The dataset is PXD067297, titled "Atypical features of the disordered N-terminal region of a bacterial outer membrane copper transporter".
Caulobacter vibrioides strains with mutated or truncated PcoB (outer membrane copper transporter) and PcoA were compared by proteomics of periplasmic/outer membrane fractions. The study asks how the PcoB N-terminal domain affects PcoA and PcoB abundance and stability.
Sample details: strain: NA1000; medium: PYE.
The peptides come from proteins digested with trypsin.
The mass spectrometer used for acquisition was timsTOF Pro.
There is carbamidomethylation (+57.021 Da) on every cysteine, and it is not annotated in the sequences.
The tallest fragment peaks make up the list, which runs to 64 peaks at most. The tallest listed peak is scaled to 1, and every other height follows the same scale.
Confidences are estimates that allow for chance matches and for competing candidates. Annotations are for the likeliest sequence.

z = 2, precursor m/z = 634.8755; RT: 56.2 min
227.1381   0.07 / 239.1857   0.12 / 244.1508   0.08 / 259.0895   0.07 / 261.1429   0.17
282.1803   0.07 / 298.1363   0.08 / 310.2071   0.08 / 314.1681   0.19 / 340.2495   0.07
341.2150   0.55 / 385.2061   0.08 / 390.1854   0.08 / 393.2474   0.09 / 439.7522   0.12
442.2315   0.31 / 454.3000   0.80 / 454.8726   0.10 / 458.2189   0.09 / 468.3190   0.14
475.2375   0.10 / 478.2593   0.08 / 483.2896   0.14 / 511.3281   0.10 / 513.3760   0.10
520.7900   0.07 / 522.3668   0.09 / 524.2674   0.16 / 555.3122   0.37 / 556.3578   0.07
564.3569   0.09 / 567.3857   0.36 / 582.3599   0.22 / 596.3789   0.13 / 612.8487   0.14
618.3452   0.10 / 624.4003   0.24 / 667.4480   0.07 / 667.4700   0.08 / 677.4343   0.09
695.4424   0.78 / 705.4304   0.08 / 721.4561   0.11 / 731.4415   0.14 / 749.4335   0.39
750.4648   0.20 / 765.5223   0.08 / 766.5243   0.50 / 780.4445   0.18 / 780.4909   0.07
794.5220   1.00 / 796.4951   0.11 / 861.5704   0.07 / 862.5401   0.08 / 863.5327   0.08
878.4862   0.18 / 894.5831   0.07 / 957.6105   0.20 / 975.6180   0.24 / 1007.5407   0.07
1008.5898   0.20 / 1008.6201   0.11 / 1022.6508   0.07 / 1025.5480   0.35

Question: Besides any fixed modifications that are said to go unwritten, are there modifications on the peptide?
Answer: No, there is none to report.

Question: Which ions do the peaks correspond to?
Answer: 261.1429: y2, 475.2375: y4, 341.2150: b3, 454.3000: b4, 567.3857: b5, 624.4003: b6, 695.4424: b7, 794.5220: b8, 1008.6201: b10, 677.4343: b7-H2O, 667.4480: a7, 314.1681: int. VVD, 385.2061: int. AVVD

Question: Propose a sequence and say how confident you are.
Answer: LVQIIGAVVDIE (almost certain)

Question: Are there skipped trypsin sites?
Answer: None present.

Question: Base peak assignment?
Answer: For m/z 794.5220, the assignment is b8: the first 8 residues (LVQIIGAV), charge 1+.

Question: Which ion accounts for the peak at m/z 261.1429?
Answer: The ion at m/z 261.1429 is y2, corresponding to the last 2 residues (IE), charge 1+.